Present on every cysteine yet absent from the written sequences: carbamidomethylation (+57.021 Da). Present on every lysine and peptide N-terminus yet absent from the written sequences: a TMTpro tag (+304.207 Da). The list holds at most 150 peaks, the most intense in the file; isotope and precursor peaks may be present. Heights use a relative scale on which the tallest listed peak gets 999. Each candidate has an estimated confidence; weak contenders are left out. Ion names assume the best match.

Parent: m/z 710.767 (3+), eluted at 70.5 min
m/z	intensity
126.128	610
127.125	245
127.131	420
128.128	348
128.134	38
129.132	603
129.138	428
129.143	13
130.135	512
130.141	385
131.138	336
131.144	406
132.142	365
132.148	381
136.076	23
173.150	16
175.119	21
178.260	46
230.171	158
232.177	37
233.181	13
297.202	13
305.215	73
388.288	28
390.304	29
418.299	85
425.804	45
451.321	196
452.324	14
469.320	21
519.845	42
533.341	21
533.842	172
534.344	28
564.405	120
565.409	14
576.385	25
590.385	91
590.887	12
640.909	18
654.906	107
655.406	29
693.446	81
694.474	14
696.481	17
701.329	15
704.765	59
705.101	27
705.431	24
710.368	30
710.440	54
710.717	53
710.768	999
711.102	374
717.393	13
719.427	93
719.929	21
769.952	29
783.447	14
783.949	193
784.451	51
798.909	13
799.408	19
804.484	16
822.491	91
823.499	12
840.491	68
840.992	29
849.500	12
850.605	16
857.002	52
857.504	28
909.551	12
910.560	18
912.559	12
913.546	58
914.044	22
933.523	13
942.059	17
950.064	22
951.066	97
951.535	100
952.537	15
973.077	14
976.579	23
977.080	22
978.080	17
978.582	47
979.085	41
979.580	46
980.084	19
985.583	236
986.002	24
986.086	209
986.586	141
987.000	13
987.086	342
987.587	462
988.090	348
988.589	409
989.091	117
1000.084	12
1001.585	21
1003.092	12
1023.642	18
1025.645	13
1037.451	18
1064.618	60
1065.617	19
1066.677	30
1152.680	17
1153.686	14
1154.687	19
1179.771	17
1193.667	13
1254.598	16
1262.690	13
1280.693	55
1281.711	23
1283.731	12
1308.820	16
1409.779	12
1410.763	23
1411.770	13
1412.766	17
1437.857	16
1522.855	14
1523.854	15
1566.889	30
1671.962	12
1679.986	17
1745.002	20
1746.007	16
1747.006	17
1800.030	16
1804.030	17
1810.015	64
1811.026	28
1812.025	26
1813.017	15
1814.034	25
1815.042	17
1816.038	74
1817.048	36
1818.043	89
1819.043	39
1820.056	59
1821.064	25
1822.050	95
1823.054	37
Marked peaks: 451.321 (y1) | 564.405 (y2) | 693.446 (y3) | 822.491 (y4) | 951.535 (y5) | 1064.618 (y6) | 1193.667 (y7) | 1280.693 (y8) | 857.002 (y9^2+) | 418.299 (b1) | 850.605 (b2) | 425.804 (b2^2+) | 469.320 (b3^2+) | 1066.677 (b4) | 533.842 (b4^2+) | 1179.771 (b5) | 590.385 (b5^2+) | 654.906 (b6^2+) | 1437.857 (b7) | 719.427 (b7^2+) | 1566.889 (b8) | 783.949 (b8^2+) | 1679.986 (b9) | 840.491 (b9^2+) | 804.484 (y4-H2O) | 933.523 (y5-H2O) | 1262.690 (y8-H2O) | 390.304 (a1) | 704.765 (p-H2O^3+) | 710.768 (p^3+) | 305.215 (intact tag) | 126.128 (reporter) | 127.125 (reporter) | 127.131 (reporter) | 128.128 (reporter) | 128.134 (reporter) | 129.132 (reporter) | 129.138 (reporter) | 129.143 (reporter) | 130.135 (reporter) | 130.141 (reporter) | 131.138 (reporter) | 131.144 (reporter) | 132.142 (reporter) | 132.148 (reporter) | 452.324 (y1 13C) | 534.344 (b4^2+ 13C) | 565.409 (y2 13C) | 590.887 (b5^2+ 13C) | 655.406 (b6^2+ 13C) | 705.101 (p-H2O^3+ 13C) | 705.431 (p-H2O^3+ 13C2) | 711.102 (p^3+ 13C) | 719.929 (b7^2+ 13C) | 784.451 (b8^2+ 13C) | 823.499 (y4 13C) | 840.992 (b9^2+ 13C) | 857.504 (y9^2+ 13C) | 952.537 (y5 13C) | 1065.617 (y6 13C)
Sequence: LKSEIEEELK
Reliability: very high, 99%
Modifications: only the fixed ones
Molecular formula: C77[13C]21H167N15[15N]6O29
Calculated monoisotopic mass: 2129.2765 Da

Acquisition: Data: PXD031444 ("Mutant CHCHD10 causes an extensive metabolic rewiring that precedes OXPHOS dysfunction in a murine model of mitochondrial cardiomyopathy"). Sample from Mus musculus. Sample conditions: material: heart. enzyme=trypsin. The mass spectrometer used was Orbitrap Fusion Lumos, with HCD as the fragmentation method.